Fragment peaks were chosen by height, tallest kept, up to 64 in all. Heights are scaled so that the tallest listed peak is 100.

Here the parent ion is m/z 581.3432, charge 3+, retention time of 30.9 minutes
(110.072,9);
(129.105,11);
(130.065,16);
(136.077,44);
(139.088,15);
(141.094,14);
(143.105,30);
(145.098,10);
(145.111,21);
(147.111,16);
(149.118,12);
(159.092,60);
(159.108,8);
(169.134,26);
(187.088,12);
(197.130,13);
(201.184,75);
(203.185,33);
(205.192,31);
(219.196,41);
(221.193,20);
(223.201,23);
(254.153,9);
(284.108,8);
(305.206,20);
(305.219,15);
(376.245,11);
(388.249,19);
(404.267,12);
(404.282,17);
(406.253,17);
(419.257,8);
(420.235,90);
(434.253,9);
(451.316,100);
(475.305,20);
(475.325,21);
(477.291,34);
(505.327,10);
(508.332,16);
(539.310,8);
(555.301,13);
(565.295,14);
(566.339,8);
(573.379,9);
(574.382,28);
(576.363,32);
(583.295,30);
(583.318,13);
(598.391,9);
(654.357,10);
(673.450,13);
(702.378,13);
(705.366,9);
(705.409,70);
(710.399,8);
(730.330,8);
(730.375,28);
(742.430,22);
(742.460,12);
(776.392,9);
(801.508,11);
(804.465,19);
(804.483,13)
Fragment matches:
ion	m/z
y1	451.316
y2	598.391
y4	742.430
b1	406.253
b2	477.291
b3	576.363
b4	705.409
b5	804.483
Assignment: [iTRAQ8plex]-TAVEVPVGSFK[iTRAQ8plex] [0.99]
Theoretical neutral mass: 1741.0235 Da
Mass error: -9.0 ppm
Bond coverage: 8 of 10
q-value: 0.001
Source protein: Plectin (PYGM, A0ABI7VTX6)
Protein's organism: Felis catus
Precursor neutral mass: 1741.008 Da

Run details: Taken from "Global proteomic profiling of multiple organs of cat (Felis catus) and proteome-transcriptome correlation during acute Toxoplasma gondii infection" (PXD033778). organism=Felis catus. Sample conditions: time: 7 days post-infection. Protease for the digest: trypsin. Which instrument? TripleTOF 5600.